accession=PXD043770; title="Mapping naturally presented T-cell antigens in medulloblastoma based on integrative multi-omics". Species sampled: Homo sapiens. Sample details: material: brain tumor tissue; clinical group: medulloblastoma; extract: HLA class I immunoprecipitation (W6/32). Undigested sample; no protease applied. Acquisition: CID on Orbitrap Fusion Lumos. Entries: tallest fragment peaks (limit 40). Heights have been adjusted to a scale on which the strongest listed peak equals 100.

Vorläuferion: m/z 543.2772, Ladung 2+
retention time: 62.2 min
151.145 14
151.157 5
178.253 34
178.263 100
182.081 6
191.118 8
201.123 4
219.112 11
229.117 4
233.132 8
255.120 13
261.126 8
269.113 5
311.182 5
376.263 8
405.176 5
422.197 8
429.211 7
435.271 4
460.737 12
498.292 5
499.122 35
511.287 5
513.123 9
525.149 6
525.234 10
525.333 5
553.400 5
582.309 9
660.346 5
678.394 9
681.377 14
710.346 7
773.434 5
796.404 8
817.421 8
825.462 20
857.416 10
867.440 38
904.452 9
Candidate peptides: {"FAADVRLM[Oxidation]F": "99%"}
Elemental formula: C50H76N12O13S; Mass error: +2.1 ppm; Neutral mass: 1084.540 Da; Order not fixed by the main ion series: F1-A2
Annotated peaks: [(867.44, "y7+"), (681.38, "y5+"), (460.74, "b8++"), (219.11, "b2+"), (582.31, "y4+"), (796.40, "y6+"), (191.12, "a2+"), (405.18, "b4+"), (773.43, "b7+"), (660.35, "b6+")]
Further peaks fit a co-eluting peptide: DLFGRDLSY/2 at m/z 543.27, with y1+ 182.08, b2+ 229.12, y2+ 269.11, y6+ 710.35, b7+ 817.42, y7+ 857.42, b8+ 904.45